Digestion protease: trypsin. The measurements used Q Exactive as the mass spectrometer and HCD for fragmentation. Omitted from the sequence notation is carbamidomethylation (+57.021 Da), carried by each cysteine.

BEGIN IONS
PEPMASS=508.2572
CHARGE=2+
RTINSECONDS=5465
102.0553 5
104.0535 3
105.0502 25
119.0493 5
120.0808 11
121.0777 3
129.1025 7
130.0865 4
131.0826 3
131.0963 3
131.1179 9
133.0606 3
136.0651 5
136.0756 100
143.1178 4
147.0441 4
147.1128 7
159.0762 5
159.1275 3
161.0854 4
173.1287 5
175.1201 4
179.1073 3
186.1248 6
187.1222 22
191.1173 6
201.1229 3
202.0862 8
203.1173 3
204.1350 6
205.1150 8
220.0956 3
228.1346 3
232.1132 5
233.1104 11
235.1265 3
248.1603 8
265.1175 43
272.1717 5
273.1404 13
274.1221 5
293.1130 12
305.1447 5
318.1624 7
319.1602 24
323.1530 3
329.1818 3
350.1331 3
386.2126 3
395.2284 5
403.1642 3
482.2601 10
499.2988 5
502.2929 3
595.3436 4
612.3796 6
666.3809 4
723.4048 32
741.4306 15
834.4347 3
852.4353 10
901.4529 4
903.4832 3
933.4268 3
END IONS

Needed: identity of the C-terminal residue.
K, that is, lysine.

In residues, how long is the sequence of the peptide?
A total of 9 residues.

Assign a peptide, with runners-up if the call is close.
YEGAISFTK (almost certain, 99%)

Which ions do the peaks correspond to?
* 147.1128 = y1
* 248.1603 = y2
* 395.2284 = y3
* 482.2601 = y4
* 595.3436 = y5
* 666.3809 = y6
* 723.4048 = y7
* 293.1130 = b2
* 350.1331 = b3
* 129.1025 = y1-H2O
* 130.0865 = y1-NH3
* 834.4347 = y8-H2O
* 403.1642 = b4-H2O
* 265.1175 = a2
* 173.1287 = IS-CO internal
* 201.1229 = IS internal
* 329.1818 = GAIS internal
* 102.0553 = imm. E
* 120.0808 = imm. F
* 136.0756 = imm. Y

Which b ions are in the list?
b2 and b3.

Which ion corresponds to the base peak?
m/z 136.0756 is identified as imm. Y, representing the immonium ion of tyrosine.

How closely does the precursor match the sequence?
The theoretical value, m/z 508.2584, yields a relative error of -2.3 ppm.